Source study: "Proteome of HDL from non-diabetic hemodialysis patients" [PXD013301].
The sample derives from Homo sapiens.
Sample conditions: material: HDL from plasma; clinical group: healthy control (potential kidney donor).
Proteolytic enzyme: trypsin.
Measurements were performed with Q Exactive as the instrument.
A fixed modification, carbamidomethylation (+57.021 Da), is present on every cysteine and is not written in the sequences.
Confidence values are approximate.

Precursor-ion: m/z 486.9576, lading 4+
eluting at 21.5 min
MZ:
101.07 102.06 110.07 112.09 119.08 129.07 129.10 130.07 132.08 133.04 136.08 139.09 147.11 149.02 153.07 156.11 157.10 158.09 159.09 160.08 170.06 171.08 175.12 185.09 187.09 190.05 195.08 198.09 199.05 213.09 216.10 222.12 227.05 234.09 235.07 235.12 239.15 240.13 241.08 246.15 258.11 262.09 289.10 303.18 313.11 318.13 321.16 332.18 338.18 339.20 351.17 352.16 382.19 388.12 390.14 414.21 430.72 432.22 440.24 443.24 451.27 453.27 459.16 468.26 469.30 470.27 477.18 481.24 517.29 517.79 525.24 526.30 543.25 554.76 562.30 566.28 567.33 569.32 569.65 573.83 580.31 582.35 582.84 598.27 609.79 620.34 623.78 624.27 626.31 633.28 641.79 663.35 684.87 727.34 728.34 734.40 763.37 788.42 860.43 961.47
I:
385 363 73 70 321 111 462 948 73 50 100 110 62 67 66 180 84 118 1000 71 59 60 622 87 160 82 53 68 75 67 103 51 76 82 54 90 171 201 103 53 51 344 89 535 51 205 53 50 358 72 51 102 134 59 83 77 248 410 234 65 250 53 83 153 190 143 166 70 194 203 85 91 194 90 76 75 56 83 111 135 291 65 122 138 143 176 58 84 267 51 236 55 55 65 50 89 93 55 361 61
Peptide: TCQSWSSM[Oxidation]TPHWHQR
Match probability: 90%
Modified residues: oxidation on M8 | Intensity explained: 38% | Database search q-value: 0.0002 | Species: Homo sapiens
Assigned peaks: 159.09 -> imm W, 175.12 -> y1, 303.18 -> y2, 101.07 -> imm Q, 860.43 -> y6, 262.09 -> b2, 626.31 -> y4, 430.72 -> y6(2+), 641.79 -> y10(2+), 440.24 -> y3, 477.18 -> b4, 609.79 -> y10-CH4SO(2+), 598.27 -> y9(2+), 382.19 -> y5(2+), 158.09 -> y1-NH3, 763.37 -> y5, 554.76 -> y8(2+), 390.14 -> b3, 459.16 -> b4-H2O, 234.09 -> a2, 566.28 -> y9-CH4SO(2+), 110.07 -> imm H, 481.24 -> y7(2+), 112.09 -> imm R-NH3, 961.47 -> y7, 633.28 -> y10-NH3(2+), 133.04 -> imm C(cam)